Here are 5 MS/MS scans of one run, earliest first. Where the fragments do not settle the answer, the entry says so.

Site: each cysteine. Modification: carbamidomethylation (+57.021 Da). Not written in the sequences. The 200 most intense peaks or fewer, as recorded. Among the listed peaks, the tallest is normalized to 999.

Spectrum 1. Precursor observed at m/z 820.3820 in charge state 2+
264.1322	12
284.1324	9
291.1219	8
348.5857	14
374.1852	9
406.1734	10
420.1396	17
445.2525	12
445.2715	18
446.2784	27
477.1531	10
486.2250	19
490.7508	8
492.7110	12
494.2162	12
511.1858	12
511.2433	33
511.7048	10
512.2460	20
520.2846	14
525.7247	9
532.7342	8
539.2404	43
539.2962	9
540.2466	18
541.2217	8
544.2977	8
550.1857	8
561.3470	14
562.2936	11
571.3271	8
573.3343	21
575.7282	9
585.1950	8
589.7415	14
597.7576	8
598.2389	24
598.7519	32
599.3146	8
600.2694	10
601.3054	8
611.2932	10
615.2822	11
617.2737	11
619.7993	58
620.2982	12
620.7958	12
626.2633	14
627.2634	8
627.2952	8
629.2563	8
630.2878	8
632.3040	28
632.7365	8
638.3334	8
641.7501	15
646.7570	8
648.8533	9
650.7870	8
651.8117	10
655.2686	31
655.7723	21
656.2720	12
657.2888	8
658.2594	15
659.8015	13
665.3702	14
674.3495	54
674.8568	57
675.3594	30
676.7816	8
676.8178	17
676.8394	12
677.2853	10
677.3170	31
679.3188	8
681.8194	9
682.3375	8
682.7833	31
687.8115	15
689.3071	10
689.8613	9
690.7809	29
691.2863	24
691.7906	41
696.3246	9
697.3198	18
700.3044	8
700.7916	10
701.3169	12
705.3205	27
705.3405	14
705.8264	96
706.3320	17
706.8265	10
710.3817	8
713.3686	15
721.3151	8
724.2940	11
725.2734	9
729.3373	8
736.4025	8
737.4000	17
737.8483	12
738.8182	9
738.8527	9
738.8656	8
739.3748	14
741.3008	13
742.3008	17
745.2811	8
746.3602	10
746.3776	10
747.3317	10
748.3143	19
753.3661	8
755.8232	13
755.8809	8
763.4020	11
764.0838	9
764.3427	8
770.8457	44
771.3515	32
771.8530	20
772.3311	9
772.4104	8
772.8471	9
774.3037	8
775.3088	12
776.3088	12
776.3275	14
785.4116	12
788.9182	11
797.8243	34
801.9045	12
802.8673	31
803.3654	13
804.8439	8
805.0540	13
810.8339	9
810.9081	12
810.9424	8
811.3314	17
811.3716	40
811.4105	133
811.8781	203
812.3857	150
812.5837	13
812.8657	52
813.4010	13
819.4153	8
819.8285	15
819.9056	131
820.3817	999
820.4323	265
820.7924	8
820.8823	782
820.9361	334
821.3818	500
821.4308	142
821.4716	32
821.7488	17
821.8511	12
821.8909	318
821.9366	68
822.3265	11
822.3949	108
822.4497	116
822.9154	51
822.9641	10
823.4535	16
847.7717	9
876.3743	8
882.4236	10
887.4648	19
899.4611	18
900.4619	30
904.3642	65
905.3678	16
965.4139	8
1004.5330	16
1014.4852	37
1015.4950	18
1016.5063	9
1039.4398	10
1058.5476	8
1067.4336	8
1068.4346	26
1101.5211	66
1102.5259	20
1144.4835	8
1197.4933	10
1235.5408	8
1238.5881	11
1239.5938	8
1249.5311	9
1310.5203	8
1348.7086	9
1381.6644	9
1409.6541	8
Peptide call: VMGNHSDYYQNALK (moderate)
Annotation: 406.1734 [int YQN]; 445.2715 [y4]; 511.2433 [a5]; 512.2460 [a5 iso1]; 539.2404 [b5]; 540.2466 [b5 iso1]; 573.3343 [y5]; 589.7415 [b10-NH3²⁺]; 598.2389 [b10²⁺]; 619.7993 [y10²⁺]; 620.2982 [y10²⁺ iso1]; 620.7958 [y10²⁺ iso2]; 626.2633 [b6]; 627.2634 [b6 iso1]; 646.7570 [b11-NH3²⁺]; 655.2686 [b11²⁺]; 655.7723 [b11²⁺ iso1]; 656.2720 [b11²⁺ iso2]; 676.8178 [y11²⁺]; 690.7809 [b12²⁺]; 691.2863 [b12²⁺ iso1]; 691.7906 [b12²⁺ iso2]; 696.3246 [y12-H2O²⁺]; 705.3205 [y12²⁺]; 736.4025 [y6]; 738.8182 [b13-NH3²⁺]; 741.3008 [b7]; 747.3317 [b13²⁺]; 770.8457 [y13²⁺]; 771.3515 [y13²⁺ iso1]; 771.8530 [y13²⁺ iso2]; 811.3716 [prec-H2O²⁺]; 811.8781 [prec-NH3²⁺]; 812.3857 [prec-NH3²⁺ iso1]; 820.3817 [prec²⁺]; 820.8823 [prec²⁺ iso1]; 821.3818 [prec²⁺ iso2]; 882.4236 [y7-NH3]; 899.4611 [y7]; 904.3642 [b8]; 905.3678 [b8 iso1]; 1014.4852 [y8]; 1015.4950 [y8 iso1]; 1016.5063 [y8 iso2]; 1067.4336 [b9]; 1101.5211 [y9]; 1102.5259 [y9 iso1]; 1238.5881 [y10]; 1239.5938 [y10 iso1]; 1409.6541 [y12]

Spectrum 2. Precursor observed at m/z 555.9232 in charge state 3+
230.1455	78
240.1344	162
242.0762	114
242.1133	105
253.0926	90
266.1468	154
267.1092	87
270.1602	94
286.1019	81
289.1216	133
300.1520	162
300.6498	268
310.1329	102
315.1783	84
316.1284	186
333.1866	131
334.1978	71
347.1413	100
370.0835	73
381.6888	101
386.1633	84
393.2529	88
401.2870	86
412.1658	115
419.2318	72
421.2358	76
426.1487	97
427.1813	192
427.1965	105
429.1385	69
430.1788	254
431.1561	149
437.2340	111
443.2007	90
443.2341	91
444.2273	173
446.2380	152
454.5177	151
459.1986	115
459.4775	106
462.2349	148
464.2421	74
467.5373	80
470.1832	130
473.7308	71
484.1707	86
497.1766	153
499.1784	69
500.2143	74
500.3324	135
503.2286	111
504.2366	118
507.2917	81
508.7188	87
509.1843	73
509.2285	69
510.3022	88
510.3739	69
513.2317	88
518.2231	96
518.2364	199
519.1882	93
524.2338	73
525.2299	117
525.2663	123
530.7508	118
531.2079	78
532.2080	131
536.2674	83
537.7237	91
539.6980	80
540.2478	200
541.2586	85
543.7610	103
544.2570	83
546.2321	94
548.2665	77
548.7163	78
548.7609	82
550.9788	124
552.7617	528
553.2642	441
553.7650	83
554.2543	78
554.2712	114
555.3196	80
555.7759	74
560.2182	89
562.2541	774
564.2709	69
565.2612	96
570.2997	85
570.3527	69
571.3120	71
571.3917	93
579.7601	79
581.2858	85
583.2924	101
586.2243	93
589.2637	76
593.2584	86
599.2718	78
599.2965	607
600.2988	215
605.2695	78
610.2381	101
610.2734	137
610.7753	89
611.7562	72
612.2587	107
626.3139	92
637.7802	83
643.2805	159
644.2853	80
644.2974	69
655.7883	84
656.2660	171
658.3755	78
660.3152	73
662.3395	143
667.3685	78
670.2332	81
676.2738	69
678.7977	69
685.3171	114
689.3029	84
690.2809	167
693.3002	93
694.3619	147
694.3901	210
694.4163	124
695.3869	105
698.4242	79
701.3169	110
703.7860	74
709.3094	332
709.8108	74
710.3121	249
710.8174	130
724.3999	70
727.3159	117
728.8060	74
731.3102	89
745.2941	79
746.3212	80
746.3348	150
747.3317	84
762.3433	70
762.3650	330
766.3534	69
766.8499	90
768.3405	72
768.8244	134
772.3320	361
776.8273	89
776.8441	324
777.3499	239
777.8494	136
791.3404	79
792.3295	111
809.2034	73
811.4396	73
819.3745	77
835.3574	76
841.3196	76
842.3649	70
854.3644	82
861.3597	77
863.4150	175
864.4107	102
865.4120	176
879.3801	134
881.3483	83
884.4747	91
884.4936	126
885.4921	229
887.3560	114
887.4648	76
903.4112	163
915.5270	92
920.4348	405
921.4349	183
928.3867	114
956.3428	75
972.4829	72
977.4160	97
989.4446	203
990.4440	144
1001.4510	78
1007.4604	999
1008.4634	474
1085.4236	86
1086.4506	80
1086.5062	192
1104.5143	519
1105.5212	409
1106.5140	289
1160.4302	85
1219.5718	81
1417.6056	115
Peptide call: LYST[-18.0106]DPSGTYHEWK (weak); else LYS[-18.0106]TDPSGTYHEWK (very weak)
Annotation, assuming the first: 242.1133 [int PSG]; 300.1520 [y4²⁺]; 333.1866 [y2]; 381.6888 [y5²⁺]; 444.2273 [y3-H2O]; 459.1986 [int GTYH]; 462.2349 [y3]; 504.2366 [y8²⁺]; 543.7610 [y9-H2O²⁺]; 552.7617 [y9²⁺]; 553.2642 [y9²⁺ iso1]; 553.7650 [y9²⁺ iso2]; 554.2712 [y9²⁺ iso3]; 562.2541 [b5]; 581.2858 [y4-H2O]; 599.2965 [y4]; 600.2988 [y4 iso1]; 610.2734 [y10²⁺]; 610.7753 [y10²⁺ iso1]; 643.2805 [y11-NH3²⁺]; 746.3348 [b7]; 747.3317 [b7 iso1]; 762.3650 [y5]; 768.3405 [y13-NH3²⁺]; 776.8441 [y13²⁺]; 777.3499 [y13²⁺ iso1]; 777.8494 [y13²⁺ iso2]; 863.4150 [y6]; 864.4107 [y6 iso1]; 903.4112 [y7-NH3]; 920.4348 [y7]; 921.4349 [y7 iso1]; 989.4446 [y8-H2O]; 990.4440 [y8-H2O iso1]; 1007.4604 [y8]; 1008.4634 [y8 iso1]; 1086.5062 [y9-H2O]; 1104.5143 [y9]; 1105.5212 [y9 iso1]

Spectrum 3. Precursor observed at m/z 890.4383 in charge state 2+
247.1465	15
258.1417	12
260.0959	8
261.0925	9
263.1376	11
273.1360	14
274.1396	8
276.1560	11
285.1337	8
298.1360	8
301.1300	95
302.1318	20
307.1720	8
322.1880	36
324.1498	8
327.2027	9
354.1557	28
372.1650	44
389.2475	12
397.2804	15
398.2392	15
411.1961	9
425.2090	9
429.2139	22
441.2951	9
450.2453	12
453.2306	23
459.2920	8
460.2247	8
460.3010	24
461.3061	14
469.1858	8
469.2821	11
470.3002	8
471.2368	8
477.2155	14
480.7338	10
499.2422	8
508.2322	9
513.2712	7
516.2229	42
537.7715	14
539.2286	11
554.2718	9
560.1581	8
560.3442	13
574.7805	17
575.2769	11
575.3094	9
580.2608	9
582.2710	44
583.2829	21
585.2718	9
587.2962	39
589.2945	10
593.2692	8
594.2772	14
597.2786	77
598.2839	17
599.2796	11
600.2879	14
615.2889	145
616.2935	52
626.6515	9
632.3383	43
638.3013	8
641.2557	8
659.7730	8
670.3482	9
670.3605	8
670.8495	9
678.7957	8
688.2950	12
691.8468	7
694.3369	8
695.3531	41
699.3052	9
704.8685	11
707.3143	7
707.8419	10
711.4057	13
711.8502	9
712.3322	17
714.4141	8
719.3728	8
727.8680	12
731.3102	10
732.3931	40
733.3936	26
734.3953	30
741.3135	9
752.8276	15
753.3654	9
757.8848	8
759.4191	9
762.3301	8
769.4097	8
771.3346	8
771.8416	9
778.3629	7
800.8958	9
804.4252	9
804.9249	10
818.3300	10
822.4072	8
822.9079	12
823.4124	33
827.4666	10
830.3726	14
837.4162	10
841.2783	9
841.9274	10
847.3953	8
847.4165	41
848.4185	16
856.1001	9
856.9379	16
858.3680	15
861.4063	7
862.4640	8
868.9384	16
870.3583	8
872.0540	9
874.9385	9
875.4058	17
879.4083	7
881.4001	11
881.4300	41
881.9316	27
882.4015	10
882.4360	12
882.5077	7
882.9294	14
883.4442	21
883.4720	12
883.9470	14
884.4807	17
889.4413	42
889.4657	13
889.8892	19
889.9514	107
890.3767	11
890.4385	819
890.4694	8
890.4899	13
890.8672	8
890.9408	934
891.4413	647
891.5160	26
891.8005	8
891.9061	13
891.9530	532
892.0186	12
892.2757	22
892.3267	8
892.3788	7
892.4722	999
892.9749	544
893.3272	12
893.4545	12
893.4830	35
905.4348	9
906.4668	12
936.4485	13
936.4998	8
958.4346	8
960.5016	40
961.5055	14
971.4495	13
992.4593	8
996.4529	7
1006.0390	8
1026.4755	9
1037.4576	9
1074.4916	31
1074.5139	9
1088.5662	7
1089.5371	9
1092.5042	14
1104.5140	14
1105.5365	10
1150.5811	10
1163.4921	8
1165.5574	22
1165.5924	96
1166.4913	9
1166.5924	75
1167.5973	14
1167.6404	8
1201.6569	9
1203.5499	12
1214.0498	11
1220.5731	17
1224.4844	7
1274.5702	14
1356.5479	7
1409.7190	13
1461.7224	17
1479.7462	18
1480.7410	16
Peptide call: HYAGSVPYTATGWIEK (weak); else HYAGSVPYTATGWLEK (weak)
Annotation, assuming the first: 258.1417 [y2-H2O]; 273.1360 [a2]; 274.1396 [int TAT]; 276.1560 [y2]; 301.1300 [b2]; 302.1318 [b2 iso1]; 354.1557 [b3-H2O]; 372.1650 [b3]; 389.2475 [y3]; 429.2139 [int WIE]; 516.2229 [b5]; 574.7805 [b11²⁺]; 575.2769 [b11²⁺ iso1]; 575.3094 [y4]; 587.2962 [a6]; 594.2772 [b12-H2O²⁺]; 597.2786 [b6-H2O]; 598.2839 [b6-H2O iso1]; 615.2889 [b6]; 616.2935 [b6 iso1]; 632.3383 [y5]; 694.3369 [b7-H2O]; 704.8685 [y13²⁺]; 712.3322 [b7]; 804.4252 [y7]; 847.4165 [a8]; 848.4185 [a8 iso1]; 875.4058 [b8]; 881.4300 [prec-H2O²⁺]; 881.9316 [prec-H2O²⁺ iso1]; 882.4360 [prec-H2O²⁺ iso2]; 890.4385 [prec²⁺]; 958.4346 [b9-H2O]; 1165.5924 [y10]; 1166.5924 [y10 iso1]; 1167.5973 [y10 iso2]; 1461.7224 [y14-H2O]; 1479.7462 [y14]; 1480.7410 [y14 iso1]

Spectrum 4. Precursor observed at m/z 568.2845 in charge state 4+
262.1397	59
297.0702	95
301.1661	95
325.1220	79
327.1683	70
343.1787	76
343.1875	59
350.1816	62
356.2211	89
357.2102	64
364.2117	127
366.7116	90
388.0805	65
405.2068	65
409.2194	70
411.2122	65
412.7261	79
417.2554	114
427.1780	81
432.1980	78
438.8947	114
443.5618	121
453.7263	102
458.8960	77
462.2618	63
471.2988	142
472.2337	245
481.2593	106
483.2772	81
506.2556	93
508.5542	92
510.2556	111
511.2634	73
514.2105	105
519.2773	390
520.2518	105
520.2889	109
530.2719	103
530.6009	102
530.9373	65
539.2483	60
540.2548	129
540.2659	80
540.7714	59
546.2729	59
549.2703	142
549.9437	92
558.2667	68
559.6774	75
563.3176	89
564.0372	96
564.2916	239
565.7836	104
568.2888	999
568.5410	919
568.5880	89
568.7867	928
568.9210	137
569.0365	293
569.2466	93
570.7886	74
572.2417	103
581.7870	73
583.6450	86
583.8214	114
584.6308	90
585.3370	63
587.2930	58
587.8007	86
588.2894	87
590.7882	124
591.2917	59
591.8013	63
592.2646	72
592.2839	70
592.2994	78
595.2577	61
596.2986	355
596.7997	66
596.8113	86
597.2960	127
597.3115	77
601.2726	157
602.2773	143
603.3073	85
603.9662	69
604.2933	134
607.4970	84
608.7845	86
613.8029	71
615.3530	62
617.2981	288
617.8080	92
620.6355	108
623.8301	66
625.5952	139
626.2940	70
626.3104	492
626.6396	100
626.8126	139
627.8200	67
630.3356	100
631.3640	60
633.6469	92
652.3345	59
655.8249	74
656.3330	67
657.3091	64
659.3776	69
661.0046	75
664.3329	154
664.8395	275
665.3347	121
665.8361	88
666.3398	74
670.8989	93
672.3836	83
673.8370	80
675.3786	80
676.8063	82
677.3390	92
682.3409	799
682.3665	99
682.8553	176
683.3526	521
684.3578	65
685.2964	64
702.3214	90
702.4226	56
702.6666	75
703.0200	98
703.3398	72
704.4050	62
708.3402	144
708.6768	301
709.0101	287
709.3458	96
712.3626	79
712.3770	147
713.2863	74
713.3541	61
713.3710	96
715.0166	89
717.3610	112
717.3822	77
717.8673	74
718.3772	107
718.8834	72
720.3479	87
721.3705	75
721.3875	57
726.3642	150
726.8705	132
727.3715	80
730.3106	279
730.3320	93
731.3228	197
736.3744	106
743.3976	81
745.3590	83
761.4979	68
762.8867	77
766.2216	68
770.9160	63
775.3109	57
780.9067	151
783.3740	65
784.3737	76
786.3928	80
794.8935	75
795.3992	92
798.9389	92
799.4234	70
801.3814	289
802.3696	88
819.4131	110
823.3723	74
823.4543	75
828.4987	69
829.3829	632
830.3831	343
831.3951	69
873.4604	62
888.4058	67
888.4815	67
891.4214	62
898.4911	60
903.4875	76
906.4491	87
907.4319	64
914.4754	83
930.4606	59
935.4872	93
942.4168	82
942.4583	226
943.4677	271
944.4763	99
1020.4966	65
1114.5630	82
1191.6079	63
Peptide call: no peptide assigned

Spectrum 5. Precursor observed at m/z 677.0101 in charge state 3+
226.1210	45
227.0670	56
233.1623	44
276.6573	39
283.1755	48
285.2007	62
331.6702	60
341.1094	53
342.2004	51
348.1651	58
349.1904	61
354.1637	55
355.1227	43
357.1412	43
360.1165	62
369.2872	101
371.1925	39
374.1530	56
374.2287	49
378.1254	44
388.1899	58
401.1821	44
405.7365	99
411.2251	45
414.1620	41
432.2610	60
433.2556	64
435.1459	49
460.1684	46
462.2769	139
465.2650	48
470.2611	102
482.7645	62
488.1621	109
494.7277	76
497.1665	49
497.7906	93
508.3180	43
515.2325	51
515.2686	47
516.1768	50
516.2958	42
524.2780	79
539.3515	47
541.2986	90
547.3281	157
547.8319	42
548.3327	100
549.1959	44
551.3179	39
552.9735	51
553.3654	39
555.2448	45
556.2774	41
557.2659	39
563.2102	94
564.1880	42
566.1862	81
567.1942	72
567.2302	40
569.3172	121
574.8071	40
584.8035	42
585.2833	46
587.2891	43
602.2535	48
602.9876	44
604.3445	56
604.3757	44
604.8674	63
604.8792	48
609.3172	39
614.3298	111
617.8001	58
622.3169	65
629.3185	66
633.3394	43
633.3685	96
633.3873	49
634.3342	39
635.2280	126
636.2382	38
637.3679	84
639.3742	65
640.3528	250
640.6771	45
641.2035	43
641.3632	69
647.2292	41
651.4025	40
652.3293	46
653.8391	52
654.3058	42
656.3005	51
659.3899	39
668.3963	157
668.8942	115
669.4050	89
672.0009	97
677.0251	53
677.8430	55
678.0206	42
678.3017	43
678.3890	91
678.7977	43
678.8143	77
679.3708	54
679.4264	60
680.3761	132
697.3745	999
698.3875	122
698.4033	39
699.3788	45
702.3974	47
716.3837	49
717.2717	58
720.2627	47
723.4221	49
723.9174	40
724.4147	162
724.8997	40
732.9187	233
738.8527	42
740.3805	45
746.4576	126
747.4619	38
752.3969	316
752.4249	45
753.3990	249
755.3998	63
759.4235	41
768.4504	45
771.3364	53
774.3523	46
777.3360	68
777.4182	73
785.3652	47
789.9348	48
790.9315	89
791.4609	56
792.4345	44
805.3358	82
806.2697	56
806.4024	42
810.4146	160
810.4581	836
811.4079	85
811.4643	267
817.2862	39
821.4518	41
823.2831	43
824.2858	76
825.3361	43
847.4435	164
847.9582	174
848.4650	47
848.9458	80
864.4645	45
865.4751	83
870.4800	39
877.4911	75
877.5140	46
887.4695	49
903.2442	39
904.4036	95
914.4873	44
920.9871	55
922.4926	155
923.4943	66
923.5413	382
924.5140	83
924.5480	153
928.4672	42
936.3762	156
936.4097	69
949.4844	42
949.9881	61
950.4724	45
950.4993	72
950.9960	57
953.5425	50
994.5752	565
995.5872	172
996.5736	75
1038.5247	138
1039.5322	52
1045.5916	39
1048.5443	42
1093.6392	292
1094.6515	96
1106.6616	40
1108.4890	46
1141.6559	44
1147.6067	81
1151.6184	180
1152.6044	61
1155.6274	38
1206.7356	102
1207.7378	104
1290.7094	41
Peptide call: MGFNDQ[+0.9840]EIVALIGAHSLGR (weak); else MGFN[+0.9840]DQEIVALIGAHSLGR (weak)
Annotation, assuming the first: 342.2004 [int EIV]; 349.1904 [y7²⁺]; 405.7365 [y8²⁺]; 432.2610 [y4]; 462.2769 [y9²⁺]; 488.1621 [int NDQ[+0.9840]E]; 497.7906 [y10²⁺]; 547.3281 [y11²⁺]; 547.8319 [y11²⁺ iso1]; 569.3172 [y5]; 640.3528 [y6]; 659.3899 [y13-H2O²⁺]; 668.3963 [y13²⁺]; 668.8942 [y13²⁺ iso1]; 679.3708 [y7-H2O]; 697.3745 [y7]; 732.9187 [y14²⁺]; 792.4345 [y8-H2O]; 806.2697 [b7-NH3]; 810.4581 [y8]; 811.4643 [y8 iso1]; 823.2831 [b7]; 847.4435 [y16²⁺]; 920.9871 [y17²⁺]; 923.5413 [y9]; 924.5480 [y9 iso1]; 936.3762 [b8]; 949.4844 [y18²⁺]; 949.9881 [y18²⁺ iso1]; 994.5752 [y10]; 995.5872 [y10 iso1]; 1093.6392 [y11]; 1094.6515 [y11 iso1]; 1206.7356 [y12]; 1207.7378 [y12 iso1]

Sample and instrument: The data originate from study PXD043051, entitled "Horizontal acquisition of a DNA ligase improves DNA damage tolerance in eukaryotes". Sample species: Adineta vaga. Sample details: material: whole animal soluble protein extract. The protein sample was treated with trypsin for digestion. Measurements were performed with timsTOF Pro as the instrument.